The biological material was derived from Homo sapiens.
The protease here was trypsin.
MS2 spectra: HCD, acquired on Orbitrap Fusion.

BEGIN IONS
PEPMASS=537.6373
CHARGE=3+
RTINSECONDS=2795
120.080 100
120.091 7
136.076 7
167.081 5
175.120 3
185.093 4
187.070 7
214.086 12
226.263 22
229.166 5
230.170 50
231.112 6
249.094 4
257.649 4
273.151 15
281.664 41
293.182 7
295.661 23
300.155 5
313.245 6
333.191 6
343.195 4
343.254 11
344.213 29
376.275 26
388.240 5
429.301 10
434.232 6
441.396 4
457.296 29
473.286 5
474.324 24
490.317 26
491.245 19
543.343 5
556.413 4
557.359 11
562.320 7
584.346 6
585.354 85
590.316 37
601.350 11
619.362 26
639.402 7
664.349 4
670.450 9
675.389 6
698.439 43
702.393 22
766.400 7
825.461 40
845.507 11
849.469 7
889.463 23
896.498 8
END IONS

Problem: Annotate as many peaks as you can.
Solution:
mz,ion
120.080,imm. F
230.170,intact tag
344.213,b1
376.275,y1
429.301,a2
457.296,b2
473.286,y2-NH3
490.317,y2
557.359,a3
585.354,b3
601.350,y3-H2O
619.362,y3
698.439,b4
702.393,y4-CH4SO
766.400,y4
845.507,b5
849.469,y5-CH4SO

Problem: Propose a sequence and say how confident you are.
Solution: [TMT6plex]-NLQLFM[Oxidation]ENK[TMT6plex]
ID confidence: high

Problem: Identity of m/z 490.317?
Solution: m/z 490.317, ion y2, the last 2 residues (NK), charge 1+.